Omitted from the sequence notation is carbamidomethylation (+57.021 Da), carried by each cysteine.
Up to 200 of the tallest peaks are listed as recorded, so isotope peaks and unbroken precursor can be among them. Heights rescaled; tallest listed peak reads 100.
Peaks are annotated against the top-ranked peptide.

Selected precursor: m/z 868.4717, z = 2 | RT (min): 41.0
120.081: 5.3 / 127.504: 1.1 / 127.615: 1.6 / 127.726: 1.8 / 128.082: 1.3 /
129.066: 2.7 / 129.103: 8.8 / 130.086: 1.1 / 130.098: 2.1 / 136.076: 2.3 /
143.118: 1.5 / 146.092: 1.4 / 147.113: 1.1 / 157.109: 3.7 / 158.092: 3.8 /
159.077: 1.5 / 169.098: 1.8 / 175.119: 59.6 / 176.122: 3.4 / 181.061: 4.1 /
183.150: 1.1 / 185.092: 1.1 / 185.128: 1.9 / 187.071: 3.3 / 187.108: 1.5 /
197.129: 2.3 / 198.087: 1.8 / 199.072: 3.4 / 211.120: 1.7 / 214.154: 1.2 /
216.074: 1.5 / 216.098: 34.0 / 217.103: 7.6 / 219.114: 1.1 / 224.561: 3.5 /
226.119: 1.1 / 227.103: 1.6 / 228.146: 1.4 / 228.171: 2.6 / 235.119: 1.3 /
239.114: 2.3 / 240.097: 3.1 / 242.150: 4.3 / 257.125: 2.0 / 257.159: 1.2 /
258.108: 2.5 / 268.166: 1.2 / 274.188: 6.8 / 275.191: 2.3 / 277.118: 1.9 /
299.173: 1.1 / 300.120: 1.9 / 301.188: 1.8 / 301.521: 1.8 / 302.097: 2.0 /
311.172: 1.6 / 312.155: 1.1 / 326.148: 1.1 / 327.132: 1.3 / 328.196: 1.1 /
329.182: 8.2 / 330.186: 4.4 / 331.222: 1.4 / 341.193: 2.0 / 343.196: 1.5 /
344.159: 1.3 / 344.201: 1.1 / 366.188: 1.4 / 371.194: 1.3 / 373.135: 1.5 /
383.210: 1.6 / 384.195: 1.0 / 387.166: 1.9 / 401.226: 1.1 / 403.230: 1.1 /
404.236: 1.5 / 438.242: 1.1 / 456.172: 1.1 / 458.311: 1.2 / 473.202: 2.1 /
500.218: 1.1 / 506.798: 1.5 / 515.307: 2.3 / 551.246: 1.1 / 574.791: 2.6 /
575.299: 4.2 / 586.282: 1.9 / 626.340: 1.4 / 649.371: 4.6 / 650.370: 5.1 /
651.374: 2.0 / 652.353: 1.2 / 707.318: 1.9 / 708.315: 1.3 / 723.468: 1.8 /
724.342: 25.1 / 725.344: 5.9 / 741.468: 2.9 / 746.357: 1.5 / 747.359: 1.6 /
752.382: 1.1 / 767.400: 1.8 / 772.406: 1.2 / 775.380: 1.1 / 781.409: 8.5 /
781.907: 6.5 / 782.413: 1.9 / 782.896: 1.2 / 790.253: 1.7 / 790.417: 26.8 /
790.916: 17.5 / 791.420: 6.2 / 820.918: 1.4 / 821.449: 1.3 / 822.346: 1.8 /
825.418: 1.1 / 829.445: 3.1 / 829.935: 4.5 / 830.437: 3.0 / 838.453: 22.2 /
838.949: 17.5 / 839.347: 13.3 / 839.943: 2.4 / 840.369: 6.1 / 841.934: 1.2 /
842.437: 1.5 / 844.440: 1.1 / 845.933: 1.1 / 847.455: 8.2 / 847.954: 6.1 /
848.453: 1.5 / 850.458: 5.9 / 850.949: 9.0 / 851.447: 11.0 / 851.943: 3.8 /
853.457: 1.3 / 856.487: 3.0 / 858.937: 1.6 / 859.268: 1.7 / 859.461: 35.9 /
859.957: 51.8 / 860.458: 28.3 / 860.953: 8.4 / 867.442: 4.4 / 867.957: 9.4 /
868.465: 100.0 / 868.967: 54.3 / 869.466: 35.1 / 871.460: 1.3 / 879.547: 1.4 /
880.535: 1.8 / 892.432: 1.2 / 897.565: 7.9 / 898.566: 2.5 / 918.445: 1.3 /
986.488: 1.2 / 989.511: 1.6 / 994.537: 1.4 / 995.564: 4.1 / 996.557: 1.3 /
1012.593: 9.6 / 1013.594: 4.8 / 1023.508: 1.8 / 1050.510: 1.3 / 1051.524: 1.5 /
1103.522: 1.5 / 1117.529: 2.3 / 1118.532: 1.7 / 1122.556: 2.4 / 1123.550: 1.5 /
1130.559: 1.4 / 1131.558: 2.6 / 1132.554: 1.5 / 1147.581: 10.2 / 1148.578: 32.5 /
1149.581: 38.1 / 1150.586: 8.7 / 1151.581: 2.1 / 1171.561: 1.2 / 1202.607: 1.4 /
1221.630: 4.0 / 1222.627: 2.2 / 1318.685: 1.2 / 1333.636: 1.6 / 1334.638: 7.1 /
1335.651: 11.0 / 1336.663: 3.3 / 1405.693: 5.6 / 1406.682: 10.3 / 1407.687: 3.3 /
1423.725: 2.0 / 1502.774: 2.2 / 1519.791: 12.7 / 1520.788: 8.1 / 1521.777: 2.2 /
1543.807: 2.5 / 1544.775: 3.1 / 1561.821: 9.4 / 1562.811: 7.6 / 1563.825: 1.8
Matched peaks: p++ at 868.47; y_1 at 175.12; p++ isotope at 868.97; p-NH3++ at 859.96; p-H2O++ at 859.46; p++ 2nd isotope at 869.47; p-NH3++ isotope at 860.46; y_14++ at 790.42; b_6 at 724.34; y_14++ isotope at 790.92; y_9 at 1012.59; b_14 at 1561.82; b_14++ at 781.41; p-NH3++ 2nd isotope at 860.95; y_8 at 897.57; b_14 isotope at 1562.81; b_14++ isotope at 781.91; y_14++ 2nd isotope at 791.42; b_6 isotope at 725.34; b_13 at 1405.69; immonium F at 120.08; y_9 isotope at 1013.59; y_9-NH3 at 995.56; b_11 at 1221.63; y_1-NH3 at 158.09; y_1-H2O at 157.11; y_1 isotope at 176.12; b_14-NH3 at 1544.78; y_8 isotope at 898.57; b_14-H2O at 1543.81; b_10 at 1122.56; internal VP at 197.13; immonium Y at 136.08; y_4 at 515.31; b_11 isotope at 1222.63; internal PSR at 341.19; b_6-NH3 at 707.32; internal IA at 185.13; b_14++ 2nd isotope at 782.41; b_14 2nd isotope at 1563.83; b_7-NH3 at 822.35; y_8-NH3 at 880.54; b_2-NH3 at 211.12; y_9++ at 506.80; b_10 isotope at 1123.55; y_8-H2O at 879.55; b_2 at 228.15; y_2 at 331.22; b_6-NH3 isotope at 708.32; b_12 at 1318.69; b_14-H2O++ at 772.41; y_3-NH3 at 401.23; internal PS at 185.09; internal AF at 219.11
Ranked matches:
* RAYAFDDIAVVPSRR [confident, 99%]
Modified residues: none
Formula: C77H122N24O22
Bonds covered: 9 of 14
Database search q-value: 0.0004
Source protein: GuaB3 family IMP dehydrogenase-related protein (OGH68_21810, A0ABY6ID05)
Organism: Streptomyces peucetius
Order not fixed by the main ion series: Y3-D6, I8-V10

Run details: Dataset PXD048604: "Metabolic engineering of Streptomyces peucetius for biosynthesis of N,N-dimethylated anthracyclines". Source organism: Streptomyces peucetius subsp. caesius. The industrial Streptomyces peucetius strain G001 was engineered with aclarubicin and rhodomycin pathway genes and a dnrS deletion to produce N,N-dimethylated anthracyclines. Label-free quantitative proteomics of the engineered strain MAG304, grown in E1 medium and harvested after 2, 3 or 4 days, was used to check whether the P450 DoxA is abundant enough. Proteolysis: trypsin. Spectra from Q Exactive HF, fragmentation method HCD.